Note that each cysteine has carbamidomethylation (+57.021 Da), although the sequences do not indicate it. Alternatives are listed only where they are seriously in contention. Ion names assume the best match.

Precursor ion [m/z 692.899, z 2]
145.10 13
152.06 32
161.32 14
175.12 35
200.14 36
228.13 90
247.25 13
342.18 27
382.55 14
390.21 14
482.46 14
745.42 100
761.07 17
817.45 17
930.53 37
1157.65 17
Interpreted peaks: 175.12 y1+, 200.14 a2+, 228.13 b2+, 342.18 b3+, 817.45 y7+, 930.53 y8+, 1157.65 y10+
Top hit: NLNIIQTSNIVR (0.90)
Molecular formula: C59H105N19O19; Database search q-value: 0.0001; Precursor neutral mass: 1383.783 Da; Order taken from the database: N1-L2, Q6-V11

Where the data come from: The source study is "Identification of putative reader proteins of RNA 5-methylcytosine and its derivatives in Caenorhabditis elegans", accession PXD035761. Species: Caenorhabditis elegans. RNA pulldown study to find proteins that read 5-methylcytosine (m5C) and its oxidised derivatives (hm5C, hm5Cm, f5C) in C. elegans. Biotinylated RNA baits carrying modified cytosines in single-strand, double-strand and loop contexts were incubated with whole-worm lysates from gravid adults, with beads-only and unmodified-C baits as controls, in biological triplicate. Sample conditions: material: whole worm lysate, RNA bait pulldown; time: gravid adult; medium: NGM plates with E. coli HB101. Digestion: trypsin. Recorded on Q Exactive. Charge deconvolution was applied to those fragments whose charge was readable.